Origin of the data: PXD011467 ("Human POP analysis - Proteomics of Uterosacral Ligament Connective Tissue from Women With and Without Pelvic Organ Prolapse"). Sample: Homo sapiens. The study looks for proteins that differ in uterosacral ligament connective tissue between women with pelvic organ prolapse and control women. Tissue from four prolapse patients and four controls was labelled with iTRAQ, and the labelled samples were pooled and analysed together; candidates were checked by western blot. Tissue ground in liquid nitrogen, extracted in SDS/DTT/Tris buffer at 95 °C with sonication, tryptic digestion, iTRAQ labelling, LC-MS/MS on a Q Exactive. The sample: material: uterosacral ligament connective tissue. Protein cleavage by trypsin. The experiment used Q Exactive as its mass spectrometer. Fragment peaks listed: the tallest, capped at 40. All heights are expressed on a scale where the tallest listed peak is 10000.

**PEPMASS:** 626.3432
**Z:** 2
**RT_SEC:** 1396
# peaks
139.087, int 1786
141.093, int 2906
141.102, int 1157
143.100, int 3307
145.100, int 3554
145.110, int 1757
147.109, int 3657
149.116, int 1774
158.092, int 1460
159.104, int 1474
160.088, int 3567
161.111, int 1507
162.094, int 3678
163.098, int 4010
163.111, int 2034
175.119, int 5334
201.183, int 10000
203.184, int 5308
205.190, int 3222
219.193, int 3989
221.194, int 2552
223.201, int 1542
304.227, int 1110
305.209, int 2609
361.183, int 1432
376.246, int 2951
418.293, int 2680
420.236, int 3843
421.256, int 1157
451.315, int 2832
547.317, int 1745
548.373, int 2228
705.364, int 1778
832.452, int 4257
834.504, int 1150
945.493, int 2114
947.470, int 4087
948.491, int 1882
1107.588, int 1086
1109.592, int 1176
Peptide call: (itraq8)-N(deam)GVELSATR, tentative, 45%
Precursor neutral mass: 1250.672 Da
Fragment ions: 175.119 [y1+]; 547.317 [y5+]; 832.452 [y8+]; 420.236 [b1+]; 705.364 [b4+]; 158.092 [y1-NH3+]; 305.209 [whole tag]